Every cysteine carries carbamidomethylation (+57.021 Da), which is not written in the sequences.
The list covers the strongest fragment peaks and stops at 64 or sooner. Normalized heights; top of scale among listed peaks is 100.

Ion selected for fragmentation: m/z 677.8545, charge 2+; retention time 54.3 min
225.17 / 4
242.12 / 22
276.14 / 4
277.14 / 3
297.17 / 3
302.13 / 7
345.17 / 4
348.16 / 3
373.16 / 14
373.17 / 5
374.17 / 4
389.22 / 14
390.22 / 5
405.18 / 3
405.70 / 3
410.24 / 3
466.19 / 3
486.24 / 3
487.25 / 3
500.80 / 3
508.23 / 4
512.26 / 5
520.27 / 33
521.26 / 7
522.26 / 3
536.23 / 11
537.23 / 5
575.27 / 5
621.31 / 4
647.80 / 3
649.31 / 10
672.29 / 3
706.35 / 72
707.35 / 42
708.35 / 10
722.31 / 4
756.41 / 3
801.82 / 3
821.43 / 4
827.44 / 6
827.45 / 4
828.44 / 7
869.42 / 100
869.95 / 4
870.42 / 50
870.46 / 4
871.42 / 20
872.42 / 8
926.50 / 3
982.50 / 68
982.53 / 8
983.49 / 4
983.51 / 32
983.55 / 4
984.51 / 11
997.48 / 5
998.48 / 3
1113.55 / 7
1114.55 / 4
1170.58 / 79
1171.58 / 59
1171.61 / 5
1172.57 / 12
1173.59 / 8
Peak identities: 242.12: b3, 276.14: y2, 345.17: a4, 373.16: b4, 389.22: y3, 390.22: y3 iso1, 486.24: b5, 520.27: y4, 521.26: y4 iso1, 621.31: a6, 649.31: b6, 706.35: y5, 707.35: y5 iso1, 869.42: y6, 982.50: y7, 1113.55: y8, 1114.55: y8 iso1, 1170.58: y9, 1171.58: y9 iso1
Best hit: AIGMLYWMLTR (confidence 0.99)
PTMs: none
Formula: C63H99N15O14S2
Error: +0.5 ppm
Matched intensity: 64%
Cleavages seen: 8 of 10
Source protein: Small ribosomal subunit protein uS2 (A0A7L5NSZ5)
Residues: 170-180
Stretches of unproven order: A1-I2, T10-R11

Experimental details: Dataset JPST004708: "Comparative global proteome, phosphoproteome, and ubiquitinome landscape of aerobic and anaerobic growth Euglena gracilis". Sample: Euglena gracilis. Recorded for this sample: strain: NIES-48; material: cells; treatment: anaerobic (sealed, dark, no shaking, 2 days); medium: nitrogen-free modified Cramer-Myers medium pH 3.5; extract: K-epsilon-GG ubiquitin remnant peptide enrichment; method: timsTOF HT, 60 min gradient, DDA. The protease here was trypsin. MS2 resolution: low (0.5 m/z tolerance).